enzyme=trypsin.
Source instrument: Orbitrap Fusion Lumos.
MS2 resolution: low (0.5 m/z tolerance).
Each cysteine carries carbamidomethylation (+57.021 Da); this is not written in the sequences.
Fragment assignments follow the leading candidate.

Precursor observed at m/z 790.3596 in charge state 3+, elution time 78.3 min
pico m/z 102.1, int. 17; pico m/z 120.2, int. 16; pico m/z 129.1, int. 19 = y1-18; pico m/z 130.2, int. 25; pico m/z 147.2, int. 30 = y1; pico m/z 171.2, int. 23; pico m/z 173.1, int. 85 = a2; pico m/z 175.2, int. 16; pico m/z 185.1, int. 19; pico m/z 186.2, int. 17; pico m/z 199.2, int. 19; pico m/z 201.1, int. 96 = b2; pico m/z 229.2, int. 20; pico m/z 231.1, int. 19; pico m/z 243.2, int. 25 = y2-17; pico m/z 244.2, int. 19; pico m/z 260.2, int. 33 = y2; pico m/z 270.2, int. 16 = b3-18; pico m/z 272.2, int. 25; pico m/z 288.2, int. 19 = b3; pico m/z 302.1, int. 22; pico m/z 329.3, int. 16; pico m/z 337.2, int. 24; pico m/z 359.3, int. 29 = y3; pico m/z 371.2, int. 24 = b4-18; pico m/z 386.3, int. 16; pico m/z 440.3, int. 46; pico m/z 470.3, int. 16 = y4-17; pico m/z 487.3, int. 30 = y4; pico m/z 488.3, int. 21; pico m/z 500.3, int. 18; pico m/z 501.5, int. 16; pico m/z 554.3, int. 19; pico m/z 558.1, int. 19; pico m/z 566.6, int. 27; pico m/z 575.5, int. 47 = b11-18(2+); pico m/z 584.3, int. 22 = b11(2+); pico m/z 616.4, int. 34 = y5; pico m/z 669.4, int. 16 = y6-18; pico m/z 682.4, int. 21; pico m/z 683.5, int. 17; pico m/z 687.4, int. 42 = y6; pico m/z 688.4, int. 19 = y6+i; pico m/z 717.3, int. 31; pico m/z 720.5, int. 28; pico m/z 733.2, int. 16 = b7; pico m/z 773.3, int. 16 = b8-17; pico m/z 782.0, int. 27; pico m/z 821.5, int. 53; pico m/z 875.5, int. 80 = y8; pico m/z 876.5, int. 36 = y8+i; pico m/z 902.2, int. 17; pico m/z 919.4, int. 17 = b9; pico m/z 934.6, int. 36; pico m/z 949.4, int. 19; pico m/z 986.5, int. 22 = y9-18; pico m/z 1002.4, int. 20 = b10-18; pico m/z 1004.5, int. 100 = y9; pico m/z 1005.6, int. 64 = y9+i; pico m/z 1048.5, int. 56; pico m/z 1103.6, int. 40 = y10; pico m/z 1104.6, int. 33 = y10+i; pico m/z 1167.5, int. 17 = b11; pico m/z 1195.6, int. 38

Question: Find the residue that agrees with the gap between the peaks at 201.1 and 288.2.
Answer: The peaks are 87.1 apart, matching serine (S) with residue mass 87.0.

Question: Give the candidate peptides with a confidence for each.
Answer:
  AESTDDNGETM[+15.9949]VVESTAEQVLK (prob. 99%)

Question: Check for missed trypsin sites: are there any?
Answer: No site was missed.

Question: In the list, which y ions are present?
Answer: y1, y2, y3, y4, y5, y6, y8, y9 and y10.

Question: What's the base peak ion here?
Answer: That peak, m/z 1004.5, is y9: the last 9 residues (ESTAEQVLK), charge 1+.

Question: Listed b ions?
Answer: b2, b3, b7, b9 and b11.